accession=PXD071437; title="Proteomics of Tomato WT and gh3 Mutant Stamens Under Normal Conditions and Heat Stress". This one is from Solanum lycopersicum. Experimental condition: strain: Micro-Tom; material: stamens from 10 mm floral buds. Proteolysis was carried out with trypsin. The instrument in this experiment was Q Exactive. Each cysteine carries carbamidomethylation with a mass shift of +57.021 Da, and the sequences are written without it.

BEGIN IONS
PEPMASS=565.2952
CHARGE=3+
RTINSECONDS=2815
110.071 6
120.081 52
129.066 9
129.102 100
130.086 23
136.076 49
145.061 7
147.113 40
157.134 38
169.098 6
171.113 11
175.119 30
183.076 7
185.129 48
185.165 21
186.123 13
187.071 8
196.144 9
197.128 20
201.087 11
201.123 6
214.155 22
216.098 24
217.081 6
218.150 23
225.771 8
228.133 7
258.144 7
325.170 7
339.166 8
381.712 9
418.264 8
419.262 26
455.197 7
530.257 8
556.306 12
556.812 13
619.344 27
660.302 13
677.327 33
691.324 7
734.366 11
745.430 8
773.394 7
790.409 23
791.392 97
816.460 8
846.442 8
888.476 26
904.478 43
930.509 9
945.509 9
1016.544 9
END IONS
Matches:
1. GKETNFLLGDAESGKK | 99%
Modified residues: none
Theoretical neutral mass: 1692.8683 Da
Share of listed intensity explained: 58%
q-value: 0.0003
Protein match: Thioredoxin domain-containing protein (A0A3Q7GIG7)
Protein's organism: Solanum lycopersicum
Precursor neutral mass: 1692.864 Da
Order taken from the database: G1-K2, E3-N5, A11-E12, S13-K15
Interpreted peaks: 147.11 [y1+]; 419.26 [y4+]; 619.34 [y6+]; 734.37 [y7+]; 791.39 [y8+]; 904.48 [y9+]; 186.12 [b2+]; 530.26 [b5+]; 677.33 [b6+]; 339.17 [b6++]; 790.41 [b7+]; 129.10 [y1-H2O+]; 130.09 [y1-NH3+]; 169.10 [b2-NH3+]; 660.30 [b6-NH3+]; 773.39 [b7-NH3+]; 145.06 [internal SG]; 171.11 [internal LG]; 183.08 [internal AE-H2O]; 187.07 [internal DA]; 201.09 [internal AE]; 216.10 [internal TN]; 217.08 [internal ES]; 258.14 [internal KE]; 120.08 [F immonium]